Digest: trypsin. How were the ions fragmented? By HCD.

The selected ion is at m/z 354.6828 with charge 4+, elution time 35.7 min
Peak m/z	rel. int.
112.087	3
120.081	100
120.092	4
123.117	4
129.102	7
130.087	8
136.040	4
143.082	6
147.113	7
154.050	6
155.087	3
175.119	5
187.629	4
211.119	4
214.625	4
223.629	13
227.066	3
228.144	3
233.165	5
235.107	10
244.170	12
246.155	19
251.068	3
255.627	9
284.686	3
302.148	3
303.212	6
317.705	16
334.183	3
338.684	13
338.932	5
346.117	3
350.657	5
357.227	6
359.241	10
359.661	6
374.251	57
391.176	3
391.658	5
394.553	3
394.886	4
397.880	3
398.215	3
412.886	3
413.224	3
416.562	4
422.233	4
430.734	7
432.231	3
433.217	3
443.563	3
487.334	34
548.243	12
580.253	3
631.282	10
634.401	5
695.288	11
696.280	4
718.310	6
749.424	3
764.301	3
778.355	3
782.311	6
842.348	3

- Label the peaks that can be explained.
  m/z 147.113: y1
m/z 303.212: y2
m/z 374.251: y3
m/z 187.629: y3++
m/z 487.334: y4
m/z 244.170: y4++
m/z 634.401: y5
m/z 317.705: y5++
m/z 749.424: y6
m/z 394.553: y9+++
m/z 443.563: y10+++
m/z 391.176: b3
m/z 782.311: b6
m/z 391.658: b6++
m/z 129.102: y1-H2O
m/z 130.087: y1-NH3
m/z 357.227: y3-NH3
m/z 430.734: y7-H2O++
m/z 718.310: b6-CH4SO
m/z 764.301: b6-H2O
m/z 548.243: b9-H2O++
m/z 338.684: parent-CH4SO++++
m/z 228.144: AR internal
m/z 433.217: RFE internal
m/z 580.253: M[+15.9949]RFE internal
m/z 112.087: R-NH3 immonium
m/z 120.081: F immonium
m/z 338.932: parent-CH4SO++++ 13C
m/z 394.886: y9+++ 13C

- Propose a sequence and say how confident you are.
  SM[+15.9949]RFEDFLARK, very high, 99%

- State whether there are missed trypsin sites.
  The missed-cleavage count is 2, with no cut after R3 and R10.

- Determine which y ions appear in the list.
  y1, y2, y3, y4, y5, y6, y9 and y10.

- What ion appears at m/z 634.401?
  m/z 634.401 corresponds to y5, i.e. the last 5 residues (FLARK), charge 1+.